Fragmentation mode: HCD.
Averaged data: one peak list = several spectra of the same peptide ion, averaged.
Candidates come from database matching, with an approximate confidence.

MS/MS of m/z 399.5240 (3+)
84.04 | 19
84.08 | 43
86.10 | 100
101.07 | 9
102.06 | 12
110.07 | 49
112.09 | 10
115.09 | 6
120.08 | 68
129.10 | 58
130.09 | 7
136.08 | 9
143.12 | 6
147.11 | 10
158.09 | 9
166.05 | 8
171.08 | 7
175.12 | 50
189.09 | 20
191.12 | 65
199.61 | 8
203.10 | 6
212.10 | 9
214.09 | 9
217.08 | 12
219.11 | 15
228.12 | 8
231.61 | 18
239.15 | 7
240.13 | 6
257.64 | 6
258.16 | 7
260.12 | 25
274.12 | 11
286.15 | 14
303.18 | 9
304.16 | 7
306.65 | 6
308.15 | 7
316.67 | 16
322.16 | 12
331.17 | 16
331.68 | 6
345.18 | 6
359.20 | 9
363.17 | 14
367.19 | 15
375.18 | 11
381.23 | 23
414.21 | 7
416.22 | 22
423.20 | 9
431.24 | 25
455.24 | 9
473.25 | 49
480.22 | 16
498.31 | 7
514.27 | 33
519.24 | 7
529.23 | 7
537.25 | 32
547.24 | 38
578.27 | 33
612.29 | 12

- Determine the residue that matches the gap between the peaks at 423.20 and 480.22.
  Observed 57.02, residue mass 57.02, matched to glycine (G).

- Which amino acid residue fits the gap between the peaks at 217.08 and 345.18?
  The difference is 128.10, which corresponds to lysine (K), residue mass 128.09.

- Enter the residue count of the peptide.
  It contains 11 residues.

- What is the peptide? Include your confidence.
  1. SEKSDLGGTM[Oxidation]R | 99%

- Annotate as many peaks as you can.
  [(175.12, "y1"), (322.16, "y2"), (423.20, "y3"), (212.10, "y3^2"), (480.22, "y4"), (537.25, "y5"), (217.08, "b2"), (345.18, "b3"), (547.24, "b5"), (274.12, "b5^2"), (158.09, "y1-NH3"), (258.16, "y2-CH4SO"), (359.20, "y3-CH4SO"), (203.10, "y3-H2O^2"), (416.22, "y4-CH4SO"), (231.61, "y4-H2O^2"), (473.25, "y5-CH4SO"), (519.24, "y5-H2O"), (260.12, "y5-H2O^2"), (316.67, "y6-H2O^2"), (529.23, "b5-H2O"), (189.09, "a2"), (331.17, "internal KSD"), (84.04, "imm(E-H2O)"), (84.08, "imm(K-NH3)"), (86.10, "imm(L/I)"), (102.06, "imm(E)"), (112.09, "imm(R-NH3)")]

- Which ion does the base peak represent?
  The identity of the m/z 86.10 peak is imm(L/I): the immonium ion of leucine or isoleucine.

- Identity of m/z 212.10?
  The annotation at m/z 212.10 is y3^2, which stands for the last 3 residues (TMR), charge 2+.

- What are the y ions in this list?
  y1, y2, y3, y4 and y5.